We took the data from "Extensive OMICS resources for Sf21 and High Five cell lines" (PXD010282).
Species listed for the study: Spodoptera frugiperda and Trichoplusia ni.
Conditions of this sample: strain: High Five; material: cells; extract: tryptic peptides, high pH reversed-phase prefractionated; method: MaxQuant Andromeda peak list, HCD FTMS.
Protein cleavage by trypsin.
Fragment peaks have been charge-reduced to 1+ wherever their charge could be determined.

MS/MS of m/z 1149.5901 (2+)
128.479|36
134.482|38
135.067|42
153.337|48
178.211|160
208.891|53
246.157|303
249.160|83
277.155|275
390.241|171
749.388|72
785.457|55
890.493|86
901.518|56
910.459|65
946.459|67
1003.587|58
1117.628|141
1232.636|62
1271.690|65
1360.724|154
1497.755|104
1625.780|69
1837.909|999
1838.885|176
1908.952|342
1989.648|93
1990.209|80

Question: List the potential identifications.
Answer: LYLAPDQHQDNLLTTTLDAR (99%)

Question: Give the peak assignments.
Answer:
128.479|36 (unassigned)
134.482|38 (unassigned)
135.067|42 (unassigned)
153.337|48 (unassigned)
178.211|160 (unassigned)
208.891|53 (unassigned)
246.157|303 (y2)
249.160|83 (a2)
277.155|275 (b2)
390.241|171 (b3)
749.388|72 (y13++)
785.457|55 (unassigned)
890.493|86 (y8)
901.518|56 (unassigned)
910.459|65 (y16-H2O++)
946.459|67 (y17-NH3++)
1003.587|58 (y9)
1117.628|141 (y10)
1232.636|62 (y11)
1271.690|65 (unassigned)
1360.724|154 (y12)
1497.755|104 (y13)
1625.780|69 (unassigned)
1837.909|999 (y16)
1838.885|176 (unassigned)
1908.952|342 (y17)
1989.648|93 (unassigned)
1990.209|80 (unassigned)

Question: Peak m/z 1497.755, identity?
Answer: That's y13 at m/z 1497.755, in other words the last 13 residues (HQDNLLTTTLDAR), charge 1+.

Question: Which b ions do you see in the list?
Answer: b2 and b3.

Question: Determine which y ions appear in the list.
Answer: y2, y8, y9, y10, y11, y12, y13, y16 and y17.